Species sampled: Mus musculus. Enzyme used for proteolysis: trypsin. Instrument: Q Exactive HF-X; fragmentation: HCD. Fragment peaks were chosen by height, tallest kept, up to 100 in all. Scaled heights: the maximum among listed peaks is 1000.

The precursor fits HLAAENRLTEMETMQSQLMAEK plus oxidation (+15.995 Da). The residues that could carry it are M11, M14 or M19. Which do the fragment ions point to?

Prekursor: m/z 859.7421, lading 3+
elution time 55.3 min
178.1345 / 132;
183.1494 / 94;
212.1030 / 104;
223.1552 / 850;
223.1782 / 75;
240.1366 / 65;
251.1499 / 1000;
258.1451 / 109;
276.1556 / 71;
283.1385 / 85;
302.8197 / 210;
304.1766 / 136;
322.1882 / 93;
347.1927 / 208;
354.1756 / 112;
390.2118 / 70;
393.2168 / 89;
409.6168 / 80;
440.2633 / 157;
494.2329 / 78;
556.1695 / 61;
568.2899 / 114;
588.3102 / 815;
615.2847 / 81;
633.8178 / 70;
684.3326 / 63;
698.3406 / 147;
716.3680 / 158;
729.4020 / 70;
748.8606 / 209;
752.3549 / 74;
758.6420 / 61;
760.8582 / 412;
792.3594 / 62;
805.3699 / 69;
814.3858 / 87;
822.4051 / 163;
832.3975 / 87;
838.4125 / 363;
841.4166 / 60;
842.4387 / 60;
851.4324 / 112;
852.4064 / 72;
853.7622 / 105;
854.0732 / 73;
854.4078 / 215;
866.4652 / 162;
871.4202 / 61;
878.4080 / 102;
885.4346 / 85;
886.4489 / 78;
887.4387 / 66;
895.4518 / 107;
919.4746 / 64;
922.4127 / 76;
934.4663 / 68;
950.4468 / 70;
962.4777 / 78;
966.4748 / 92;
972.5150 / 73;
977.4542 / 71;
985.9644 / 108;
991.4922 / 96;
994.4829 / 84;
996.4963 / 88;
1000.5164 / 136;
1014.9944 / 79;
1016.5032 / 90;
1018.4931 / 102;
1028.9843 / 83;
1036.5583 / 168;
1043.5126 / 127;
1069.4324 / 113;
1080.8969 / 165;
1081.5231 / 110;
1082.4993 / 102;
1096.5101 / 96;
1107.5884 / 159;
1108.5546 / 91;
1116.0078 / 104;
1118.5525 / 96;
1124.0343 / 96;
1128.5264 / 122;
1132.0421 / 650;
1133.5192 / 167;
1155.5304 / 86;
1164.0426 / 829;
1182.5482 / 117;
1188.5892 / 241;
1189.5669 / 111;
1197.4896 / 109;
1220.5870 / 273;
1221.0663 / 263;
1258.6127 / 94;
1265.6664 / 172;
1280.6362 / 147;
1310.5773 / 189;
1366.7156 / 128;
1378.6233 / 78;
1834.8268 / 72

The site of modification is M19; the peptide is HLAAENRLTEMETMQSQLM(+15.99)AEK. Judged by y7 at 822.4051, b15 2+ at 878.4080 and b17 2+ at 985.9644, the fit is to M19 and not to M14. Evidence: b12 2+ at 698.3406, b13 2+ at 748.8606 and y7 at 822.4051. Fits M19. Does not fit M11.

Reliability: 99%
Annotated peaks: 276.16 = y2 | 347.19 = y3 | 494.23 = y4 | 822.41 = y7 | 950.45 = y8 | 1081.52 = y9 | 1182.55 = y10 | 1128.53 = y19 2+ | 1164.04 = y20 2+ | 1220.59 = y21 2+ | 251.15 = b2 | 322.19 = b3 | 393.22 = b4 | 568.29 = b10 2+ | 633.82 = b11 2+ | 698.34 = b12 2+ | 748.86 = b13 2+ | 814.39 = b14 2+ | 878.41 = b15 2+ | 985.96 = b17 2+ | 1116.01 = b19 2+ | 258.15 = y2-H2O | 805.37 = y7-NH3 | 1132.04 = y20-CH4SO 2+ | 1155.53 = y20-NH3 2+ | 1188.59 = y21-CH4SO 2+ | 304.18 = b3-H2O | 1118.55 = b10-NH3 | 1378.62 = b12-NH3 | 977.45 = b17-NH3 2+ | 223.16 = a2 | 838.41 = precursor-CH4SO 3+ | 854.07 = precursor-NH3 3+ | 854.41 = precursor-NH3 3+ 13C